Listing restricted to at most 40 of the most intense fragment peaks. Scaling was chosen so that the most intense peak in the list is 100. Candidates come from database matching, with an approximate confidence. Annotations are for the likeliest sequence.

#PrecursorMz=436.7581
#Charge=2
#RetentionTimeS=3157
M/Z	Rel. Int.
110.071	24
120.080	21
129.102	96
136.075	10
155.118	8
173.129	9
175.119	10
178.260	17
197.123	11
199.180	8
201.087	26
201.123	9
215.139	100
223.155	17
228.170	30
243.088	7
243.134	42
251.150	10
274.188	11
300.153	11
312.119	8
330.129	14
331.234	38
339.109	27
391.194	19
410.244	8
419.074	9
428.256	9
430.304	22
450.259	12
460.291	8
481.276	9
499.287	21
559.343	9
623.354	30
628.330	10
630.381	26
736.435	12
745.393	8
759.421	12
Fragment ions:
331.234 → y3 +KAL
430.304 → y4 +V
559.343 → y5 +E
630.381 → y6 +A
759.421 → y7 +E
243.134 → b2 +LE
215.139 → a2
300.153 → int. AEV
312.119 → int. EAE-H2O
330.129 → int. EAE
Proposed sequence: LEAEVKAL - 98%
Precursor mass error: +0.2 ppm
Protein: Centromere protein F (CENPF, P49454)
Protein positions: 181-188
Order taken from the database: K6-L8

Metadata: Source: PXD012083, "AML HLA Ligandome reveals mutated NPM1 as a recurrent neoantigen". The biological material was derived from Homo sapiens. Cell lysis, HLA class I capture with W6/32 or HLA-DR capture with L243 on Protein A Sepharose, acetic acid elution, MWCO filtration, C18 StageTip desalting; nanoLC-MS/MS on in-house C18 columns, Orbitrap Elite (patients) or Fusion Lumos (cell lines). Recorded for this sample: clinical group: acute myeloid leukemia; extract: HLA-bound peptides (immunoprecipitation). Measurement was carried out with no protease digestion. The fragments were produced by HCD.